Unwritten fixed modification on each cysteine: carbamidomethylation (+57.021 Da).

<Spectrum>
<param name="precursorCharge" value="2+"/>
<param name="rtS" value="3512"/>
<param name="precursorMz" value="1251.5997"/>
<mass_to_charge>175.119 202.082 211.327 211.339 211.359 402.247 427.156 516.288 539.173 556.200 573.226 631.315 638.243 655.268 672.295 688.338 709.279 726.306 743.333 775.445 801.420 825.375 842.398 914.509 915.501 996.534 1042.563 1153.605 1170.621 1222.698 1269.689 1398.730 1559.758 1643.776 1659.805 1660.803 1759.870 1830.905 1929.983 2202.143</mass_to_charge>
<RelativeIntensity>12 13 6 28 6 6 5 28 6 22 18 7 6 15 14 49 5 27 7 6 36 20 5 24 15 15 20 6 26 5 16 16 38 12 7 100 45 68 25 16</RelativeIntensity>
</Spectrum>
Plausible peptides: none found

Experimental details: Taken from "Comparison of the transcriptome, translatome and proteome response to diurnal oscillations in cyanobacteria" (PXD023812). Sample origin: Synechocystis sp. PCC 6803 substr. GT-I. Recorded for this sample: strain: PCC 6803 substrain GT-I; material: cells; medium: BG-11; setting: turbidostat photobioreactor, artificial day-night light regime, 7% CO2. Protease for the digest: trypsin. Measured on Q Exactive HF (HCD).